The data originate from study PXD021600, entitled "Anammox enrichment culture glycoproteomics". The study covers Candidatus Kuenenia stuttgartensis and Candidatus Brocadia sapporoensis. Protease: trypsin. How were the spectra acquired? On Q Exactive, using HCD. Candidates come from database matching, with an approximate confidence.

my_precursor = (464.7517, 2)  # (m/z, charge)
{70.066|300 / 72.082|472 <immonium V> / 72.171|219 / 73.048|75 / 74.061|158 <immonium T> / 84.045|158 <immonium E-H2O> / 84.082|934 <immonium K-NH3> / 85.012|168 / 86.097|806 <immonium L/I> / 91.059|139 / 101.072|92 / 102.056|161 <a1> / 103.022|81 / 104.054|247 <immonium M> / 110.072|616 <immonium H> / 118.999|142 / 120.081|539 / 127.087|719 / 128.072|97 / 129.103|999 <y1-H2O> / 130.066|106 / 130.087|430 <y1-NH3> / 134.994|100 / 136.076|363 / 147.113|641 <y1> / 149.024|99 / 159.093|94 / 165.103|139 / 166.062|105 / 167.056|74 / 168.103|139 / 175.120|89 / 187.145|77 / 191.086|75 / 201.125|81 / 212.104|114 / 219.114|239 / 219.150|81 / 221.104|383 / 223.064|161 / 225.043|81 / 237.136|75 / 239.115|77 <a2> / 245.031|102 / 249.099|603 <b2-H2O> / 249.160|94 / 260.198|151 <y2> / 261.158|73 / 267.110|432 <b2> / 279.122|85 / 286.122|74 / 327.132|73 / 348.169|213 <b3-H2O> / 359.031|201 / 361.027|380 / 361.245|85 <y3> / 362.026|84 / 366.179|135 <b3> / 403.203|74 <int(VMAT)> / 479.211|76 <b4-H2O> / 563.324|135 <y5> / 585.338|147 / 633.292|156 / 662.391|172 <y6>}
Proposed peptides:
1. EHVMATLK, high, 99%
Bond coverage: 5 of 7 | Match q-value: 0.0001 | From protein: ATP synthase epsilon chain (atpC, Q1Q3G9) | Protein positions: 116-123 | Observed mass: 927.489 Da